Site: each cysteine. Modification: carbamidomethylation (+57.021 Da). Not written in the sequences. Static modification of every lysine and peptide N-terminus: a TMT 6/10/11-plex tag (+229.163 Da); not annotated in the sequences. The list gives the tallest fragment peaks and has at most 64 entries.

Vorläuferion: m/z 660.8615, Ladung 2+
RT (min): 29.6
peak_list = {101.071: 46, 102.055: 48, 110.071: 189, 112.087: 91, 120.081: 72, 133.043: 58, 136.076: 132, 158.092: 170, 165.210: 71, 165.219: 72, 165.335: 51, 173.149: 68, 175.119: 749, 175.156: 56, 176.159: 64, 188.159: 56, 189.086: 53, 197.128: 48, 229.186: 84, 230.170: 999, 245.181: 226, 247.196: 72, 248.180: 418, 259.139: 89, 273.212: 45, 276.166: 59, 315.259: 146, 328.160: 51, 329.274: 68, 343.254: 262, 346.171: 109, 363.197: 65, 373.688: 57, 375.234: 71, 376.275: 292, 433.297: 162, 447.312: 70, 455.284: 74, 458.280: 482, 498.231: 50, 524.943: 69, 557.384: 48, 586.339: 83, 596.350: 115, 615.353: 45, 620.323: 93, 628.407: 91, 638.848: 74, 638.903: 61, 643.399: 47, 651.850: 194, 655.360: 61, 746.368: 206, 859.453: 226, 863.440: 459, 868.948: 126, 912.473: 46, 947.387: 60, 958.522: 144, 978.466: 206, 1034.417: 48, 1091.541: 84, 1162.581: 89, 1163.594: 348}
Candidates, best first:
1. LDGACLVSTR	confident, 99%
Chemical formula: C52[13C]4H98N15[15N]O18S; Precursor error: +1.1 ppm; Cleavages seen: 8 of 9; From protein: Bacteriocin (DQK91_03030, A0A6P1ZMJ8); Location: 209-218; Taxon: Oceanidesulfovibrio marinus
Fragment ions:
- 112.087: Imm-R-17
- 133.043: Imm-C(cam)
- 158.092: y(1)-17
- 175.119: y(1)
- 189.086: int. ST
- 230.170: whole tag
- 259.139: y(2)-17
- 276.166: y(2)
- 315.259: a(1)
- 343.254: b(1)
- 346.171: y(3)-17
- 363.197: y(3)
- 458.280: b(2)
- 586.339: b(4)
- 651.850: precursor-18^2+
- 746.368: b(5)
- 859.453: b(6)
- 863.440: y(8)
- 958.522: b(7)
- 978.466: y(9)

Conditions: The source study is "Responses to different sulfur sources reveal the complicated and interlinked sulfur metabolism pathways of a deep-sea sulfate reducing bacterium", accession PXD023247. The sample comes from Oceanidesulfovibrio marinus. Recorded for this sample: run type: fraction series; strain: CS1; material: cells. For digestion, trypsin was used. Acquired on Q Exactive Plus with HCD.